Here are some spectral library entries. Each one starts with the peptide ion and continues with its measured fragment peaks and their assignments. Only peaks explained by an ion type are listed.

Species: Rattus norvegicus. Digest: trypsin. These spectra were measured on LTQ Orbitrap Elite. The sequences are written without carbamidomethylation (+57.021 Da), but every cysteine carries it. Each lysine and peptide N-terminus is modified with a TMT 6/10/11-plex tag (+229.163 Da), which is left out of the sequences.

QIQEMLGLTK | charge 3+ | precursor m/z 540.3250
101.071 7 Imm-Q
102.055 12 Imm-E
104.053 29 Imm-M
143.118 9 int(LG-CO)
171.113 7 int(LG)
197.129 6 int(LT-H2O)
215.140 5 int(LT)
230.170 38 tag ion
272.161 6 int(GLT)
315.214 6 y4-H2O^2
330.237 6 a1
358.229 24 b1
376.276 47 y1
443.320 5 a2
459.317 11 y2-H2O
471.313 42 b2
477.324 58 y2
572.401 6 y3-H2O
590.414 10 y3
599.372 32 b3
629.417 14 y4-H2O
647.429 60 y4
700.420 14 a4
728.414 100 b4
859.456 44 b5
Confidence: high, 99%

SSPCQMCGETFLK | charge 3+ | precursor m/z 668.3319
101.071 10 Imm-Q
120.081 16 Imm-F
230.170 100 tag ion
376.276 55 y1
404.235 8 b2
489.361 23 y2
661.320 7 b4
737.485 6 y4
789.377 12 b5
Confidence: high, 99%